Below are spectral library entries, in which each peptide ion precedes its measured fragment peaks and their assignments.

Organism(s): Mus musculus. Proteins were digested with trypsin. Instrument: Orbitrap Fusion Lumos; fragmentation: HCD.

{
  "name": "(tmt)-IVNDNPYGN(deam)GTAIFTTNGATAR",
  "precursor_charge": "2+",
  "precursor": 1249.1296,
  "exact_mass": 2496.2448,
  "mz_values": [173.149, 175.119, 178.204, 230.170, 315.259, 343.254, 414.328, 433.172, 442.323, 475.262, 528.371, 556.366, 572.278, 573.392, 589.306, 590.290, 599.408, 654.367, 671.393, 690.352, 740.412, 757.440, 768.409, 785.435, 791.401, 882.488, 938.468, 1017.555, 1028.528, 1045.550, 1051.551, 1102.572, 1122.589, 1217.601, 1218.605, 1227.616, 1236.633, 1237.635, 1240.626, 1241.117, 1262.649, 1263.647, 1264.633, 1280.658, 1281.660, 1378.666, 1395.685, 1396.688, 1428.703, 1446.706, 1447.706, 1452.706, 1453.709, 1560.796, 1616.770, 1669.802, 1695.811, 1712.820, 1713.825, 1783.847, 1809.852, 1826.865, 1827.866, 1942.892],
  "intensity_values": [5, 16, 14, 96, 52, 78, 10, 6, 37, 43, 5, 20, 8, 5, 7, 4, 11, 5, 100, 8, 5, 13, 8, 58, 10, 9, 19, 7, 5, 8, 9, 7, 9, 13, 14, 4, 14, 14, 8, 21, 5, 8, 5, 88, 94, 6, 6, 10, 4, 5, 7, 16, 21, 5, 6, 6, 6, 23, 47, 5, 6, 9, 34, 5],
  "ion": ["", "y1", "", "tag ion", "a1", "b1", "a2", "internal PYGN(deam)", "b2", "y5", "a3", "b3", "y6-NH3", "", "y6", "", "", "b4-NH3", "b4", "y7", "", "a5", "b5-NH3", "b5", "y8", "b6", "y9", "a7", "b7-NH3", "b7", "y10", "b8", "y11", "b9", "b9 M+1", "", "", "", "p-NH3²⁺", "p-NH3²⁺ M+1", "y13-H2O", "", "", "y13", "y13 M+1", "y14-NH3", "y14", "y14 M+1", "b12-H2O", "b12", "b12 M+1", "y15", "y15 M+1", "", "", "", "y17-NH3", "y17", "y17 M+1", "", "y18-NH3", "y18", "", ""]
}
How sure: 0.99

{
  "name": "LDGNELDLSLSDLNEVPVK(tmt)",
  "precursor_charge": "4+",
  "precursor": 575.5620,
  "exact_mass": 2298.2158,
  "mz_values": [169.134, 172.072, 173.128, 178.199, 178.206, 183.113, 185.056, 197.128, 201.123, 203.066, 216.098, 226.082, 228.134, 229.118, 230.170, 244.093, 286.702, 287.099, 298.140, 301.114, 308.124, 316.150, 340.150, 343.161, 357.177, 369.177, 376.276, 385.172, 397.172, 400.183, 403.183, 411.224, 416.142, 430.193, 466.193, 472.204, 475.344, 484.204, 485.329, 494.189, 498.256, 511.215, 512.199, 516.267, 529.226, 559.236, 571.394, 572.397, 597.288, 598.247, 613.283, 625.283, 627.226, 642.309, 644.252, 671.465, 739.326, 740.314, 757.336, 826.357, 922.420, 939.440, 957.451, 1273.595],
  "intensity_values": [6, 1, 3, 5, 3, 4, 2, 2, 9, 2, 1, 6, 4, 6, 5, 8, 12, 2, 5, 2, 2, 5, 3, 3, 4, 2, 36, 2, 2, 2, 2, 2, 4, 2, 2, 3, 19, 5, 2, 2, 2, 2, 5, 2, 7, 4, 2, 100, 3, 2, 2, 2, 2, 3, 2, 5, 2, 2, 8, 2, 1, 3, 2, 2],
  "ion": ["internal VP-CO", "internal GN", "", "", "", "", "internal SD-H2O", "internal VP", "a2", "internal SD", "internal NE-CO", "internal NE-H2O", "internal LN", "b2", "tag ion", "internal NE", "y3²⁺", "internal DGN", "internal DLS-H2O", "internal GNE", "", "internal DLS", "", "internal DLN", "internal NEL", "", "y1", "", "", "b4", "internal SLSD", "", "internal DGNE", "internal SDLN", "", "internal NELD", "y2", "", "", "", "", "b5-H2O", "b5-NH3", "", "b5", "", "", "y3", "", "", "", "b6-NH3", "", "b6", "", "y4", "b7-H2O", "b7-NH3", "b7", "", "", "b9-H2O", "b9", ""]
}
How sure: 0.99

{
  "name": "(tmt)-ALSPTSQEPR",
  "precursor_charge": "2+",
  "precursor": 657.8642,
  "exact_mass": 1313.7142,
  "mz_values": [140.082, 152.057, 158.092, 173.150, 175.119, 176.160, 178.201, 186.153, 188.160, 204.134, 212.139, 230.170, 254.161, 255.145, 272.172, 273.212, 301.207, 350.215, 366.178, 376.275, 384.726, 386.296, 401.214, 414.197, 414.291, 457.332, 473.328, 483.312, 501.323, 543.242, 572.329, 616.306, 635.850, 642.860, 648.857, 650.353, 681.413, 699.423, 700.385, 714.384, 758.461, 764.903, 768.443, 786.455, 797.378, 803.484, 814.405, 886.517, 889.433, 896.504, 901.436, 914.513, 1014.520, 1015.561, 1025.543, 1043.555, 1085.557, 1116.569, 1139.574, 1142.582, 1156.595, 1157.593, 1159.604, 1160.601],
  "intensity_values": [4, 5, 6, 3, 16, 3, 24, 3, 4, 4, 4, 40, 3, 31, 100, 16, 39, 4, 3, 7, 5, 9, 3, 4, 27, 3, 10, 6, 43, 5, 3, 5, 7, 3, 14, 3, 5, 12, 3, 7, 3, 3, 7, 16, 5, 7, 33, 10, 4, 8, 28, 22, 36, 15, 3, 44, 28, 3, 6, 6, 32, 50, 33, 53],
  "ion": ["", "", "y1-NH3", "", "y1", "", "", "", "", "", "", "tag ion", "y2-H2O", "y2-NH3", "y2", "a1", "b1", "", "", "", "", "a2", "y3", "internal PTSQ", "b2", "", "a3", "b3-H2O", "b3", "internal PTSQE", "", "y5", "", "", "p-H2O²⁺", "", "b5-H2O", "b5", "", "", "a6", "", "b6-H2O", "b6", "y7-NH3", "", "y7", "a7", "", "b7-H2O", "y8", "b7", "y9", "a8", "b8-H2O", "b8", "", "", "", "", "", "", "", ""]
}
How sure: 0.99

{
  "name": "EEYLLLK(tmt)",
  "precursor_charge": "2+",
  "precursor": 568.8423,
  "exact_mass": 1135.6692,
  "mz_values": [120.081, 136.076, 167.081, 175.119, 176.160, 178.198, 178.205, 195.076, 199.180, 213.087, 215.139, 227.175, 230.170, 231.097, 241.082, 243.134, 247.108, 249.160, 259.092, 265.118, 275.103, 277.155, 293.113, 327.155, 331.254, 359.250, 372.177, 375.273, 376.151, 376.276, 386.260, 388.187, 390.239, 404.145, 406.197, 422.156, 434.193, 463.308, 488.357, 489.235, 489.360, 490.218, 507.245, 517.229, 535.240, 584.434, 588.310, 602.444, 715.528, 878.591, 1098.651],
  "intensity_values": [1, 57, 2, 1, 1, 2, 4, 4, 6, 5, 1, 4, 15, 23, 16, 2, 1, 15, 50, 3, 1, 8, 3, 2, 1, 1, 2, 1, 6, 72, 1, 1, 1, 13, 2, 12, 1, 2, 2, 2, 100, 2, 1, 2, 1, 1, 1, 76, 26, 10, 2],
  "ion": ["", "Y immonium", "", "", "", "", "", "", "internal LL-CO", "", "", "internal LL", "tag ion", "a2", "b2-H2O", "", "", "internal YL-CO", "b2", "internal EY-CO", "internal EY-H2O", "internal YL", "internal EY", "", "", "y1-NH3", "", "", "", "y1", "", "internal EYL-H2O", "internal YLL", "b3-H2O", "internal EYL", "b3", "", "", "", "", "y2", "", "a4", "b4-H2O", "b4", "y3-H2O", "", "y3", "y4", "y5", ""]
}
How sure: 0.98